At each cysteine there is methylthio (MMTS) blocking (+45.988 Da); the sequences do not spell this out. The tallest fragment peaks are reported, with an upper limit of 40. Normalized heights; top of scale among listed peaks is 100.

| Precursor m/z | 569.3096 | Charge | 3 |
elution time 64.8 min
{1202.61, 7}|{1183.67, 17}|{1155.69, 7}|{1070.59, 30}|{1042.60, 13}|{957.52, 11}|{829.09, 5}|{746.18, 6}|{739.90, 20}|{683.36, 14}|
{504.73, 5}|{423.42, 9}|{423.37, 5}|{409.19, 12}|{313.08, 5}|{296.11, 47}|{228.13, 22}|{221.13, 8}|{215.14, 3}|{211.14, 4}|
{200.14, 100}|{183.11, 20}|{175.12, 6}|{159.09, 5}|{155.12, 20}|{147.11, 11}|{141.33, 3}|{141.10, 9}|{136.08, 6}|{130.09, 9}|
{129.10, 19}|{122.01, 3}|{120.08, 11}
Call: NILGGTVFREPIICK
Reliability: 0.90
Close rivals: none in contention
Mods: only the fixed ones
Elemental formula: C76H128N20O20S2
Calculated monoisotopic mass: 1704.9055 Da
Intensity explained: 57%
Annotated peaks: F immonium at 120.08 | y1-H2O at 129.10 | y1-NH3 at 130.09 | y1 at 147.11 | a2 at 200.14 | internal-PI at 211.14 | b2 at 228.13 | y2 at 296.11 | y3 at 409.19 | y12^2 at 683.36 | y13^2 at 739.90

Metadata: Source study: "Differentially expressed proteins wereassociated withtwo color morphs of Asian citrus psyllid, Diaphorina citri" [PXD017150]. Sample species: Diaphorina citri. Digestion was done with trypsin. Acquisition was done on Q Exactive.